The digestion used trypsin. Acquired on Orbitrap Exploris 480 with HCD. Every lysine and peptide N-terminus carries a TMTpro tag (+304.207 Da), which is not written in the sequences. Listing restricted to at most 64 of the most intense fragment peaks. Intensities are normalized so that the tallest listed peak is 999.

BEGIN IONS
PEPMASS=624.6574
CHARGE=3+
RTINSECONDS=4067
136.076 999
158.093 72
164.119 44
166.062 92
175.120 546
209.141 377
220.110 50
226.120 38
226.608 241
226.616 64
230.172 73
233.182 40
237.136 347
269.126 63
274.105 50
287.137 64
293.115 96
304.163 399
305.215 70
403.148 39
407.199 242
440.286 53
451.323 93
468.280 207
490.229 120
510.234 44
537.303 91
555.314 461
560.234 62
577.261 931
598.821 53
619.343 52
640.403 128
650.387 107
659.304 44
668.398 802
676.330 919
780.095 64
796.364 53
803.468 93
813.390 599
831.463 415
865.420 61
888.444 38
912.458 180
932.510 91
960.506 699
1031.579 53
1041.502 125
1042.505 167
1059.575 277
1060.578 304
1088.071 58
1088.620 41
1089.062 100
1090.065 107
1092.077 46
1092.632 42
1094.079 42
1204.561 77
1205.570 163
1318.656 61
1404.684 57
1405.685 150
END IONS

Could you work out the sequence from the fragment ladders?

From precursor m/z 624.6574 and charge 3+, the neutral mass comes to 1870.950 Da.

The y series goes from the C-terminus, and its starting value is water plus a proton (19.018):
y1 175.120: +156.102 = R
y2 304.163: +129.043 = E
y ion 490.229: +186.066 = tentatively W, or A + D, or E + G, order unknown
y ion 577.261: +87.032 = S
y ion 676.330: +99.069 = V
y ion 813.390: +137.060 = H
y ion 912.458: +99.068 = V
y ion 1041.502: +129.044 = E
y ion 1204.561: +163.059 = Y
y ion 1404.684: +200.123 = tentatively L/I + S, or T + V, order unknown
Subtracting the last y ion from MH+: 467.27 = Y with the terminal +304.21

b ions in order from the N-terminus, measured from a proton (1.007):
b1 468.280: +467.273 = Y with the terminal +304.21
b2 555.314: +87.034 = S
b3 668.398: +113.084 = L/I
b4 831.463: +163.065 = Y
b5 960.506: +129.043 = E
b6 1059.575: +99.069 = V

Reading, N- to C-terminus: YSLYEVHVS<186.066>ER (unresolved stretches are given as masses). Any L could be I.

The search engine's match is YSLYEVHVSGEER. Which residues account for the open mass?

GE accounts for the 186.066 gap (calc. 186.064).
The whole peptide comes to 1870.939 Da, against 1870.950 measured.

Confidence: 0.99
Ions assigned:
136.076,Imm-Y
158.093,y1-NH3
175.120,y1
209.141,internal-VH-CO
237.136,internal-VH
274.105,internal-SGE
287.137,y2-NH3
293.115,internal-YE
304.163,y2
305.215,cleaved tag
403.148,internal-SGEE
407.199,y7 2+
440.286,a1
468.280,b1
490.229,y4
537.303,b2-H2O
555.314,b2
560.234,y5-NH3
577.261,y5
598.821,b7 2+
640.403,a3
650.387,b3-H2O
659.304,y6-NH3
668.398,b3
676.330,y6
796.364,y7-NH3
803.468,a4
813.390,y7
831.463,b4
912.458,y8
932.510,a5
960.506,b5
1031.579,a6
1041.502,y9
1059.575,b6
1060.578,b6 isotope
1204.561,y10
1404.684,y12